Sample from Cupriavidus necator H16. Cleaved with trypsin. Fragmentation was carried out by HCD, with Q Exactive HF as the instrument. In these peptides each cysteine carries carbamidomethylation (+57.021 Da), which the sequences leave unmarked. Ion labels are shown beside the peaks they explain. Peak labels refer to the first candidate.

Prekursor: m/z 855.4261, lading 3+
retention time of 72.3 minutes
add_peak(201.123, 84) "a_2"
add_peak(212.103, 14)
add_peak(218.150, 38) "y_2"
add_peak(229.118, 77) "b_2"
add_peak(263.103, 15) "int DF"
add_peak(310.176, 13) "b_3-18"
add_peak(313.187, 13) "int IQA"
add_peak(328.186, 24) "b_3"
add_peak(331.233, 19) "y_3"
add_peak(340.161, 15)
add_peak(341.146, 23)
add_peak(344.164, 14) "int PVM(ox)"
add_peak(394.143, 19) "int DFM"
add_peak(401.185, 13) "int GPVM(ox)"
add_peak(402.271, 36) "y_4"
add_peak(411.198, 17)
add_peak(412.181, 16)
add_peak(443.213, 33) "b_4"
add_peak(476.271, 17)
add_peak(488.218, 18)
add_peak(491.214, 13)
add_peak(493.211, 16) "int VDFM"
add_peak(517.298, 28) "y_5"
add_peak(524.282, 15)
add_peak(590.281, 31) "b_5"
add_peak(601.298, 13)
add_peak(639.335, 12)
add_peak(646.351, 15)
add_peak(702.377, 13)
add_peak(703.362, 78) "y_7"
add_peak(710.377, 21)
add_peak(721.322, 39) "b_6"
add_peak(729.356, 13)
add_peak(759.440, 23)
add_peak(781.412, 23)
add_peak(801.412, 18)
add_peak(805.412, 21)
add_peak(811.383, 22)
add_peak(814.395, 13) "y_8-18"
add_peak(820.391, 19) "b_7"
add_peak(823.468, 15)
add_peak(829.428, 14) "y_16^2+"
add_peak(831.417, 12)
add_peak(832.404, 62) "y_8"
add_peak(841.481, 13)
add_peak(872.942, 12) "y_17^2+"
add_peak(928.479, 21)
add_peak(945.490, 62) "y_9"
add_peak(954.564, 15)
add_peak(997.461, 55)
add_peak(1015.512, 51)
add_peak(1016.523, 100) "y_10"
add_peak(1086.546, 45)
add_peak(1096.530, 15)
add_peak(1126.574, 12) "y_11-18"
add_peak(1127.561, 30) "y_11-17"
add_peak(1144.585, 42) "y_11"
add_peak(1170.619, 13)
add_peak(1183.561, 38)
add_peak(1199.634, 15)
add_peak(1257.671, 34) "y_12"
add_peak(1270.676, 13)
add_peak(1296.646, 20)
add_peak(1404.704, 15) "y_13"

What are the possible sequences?
* DLVDFMVSGPVM(ox)IQALEGEN(deam)AIAK	confident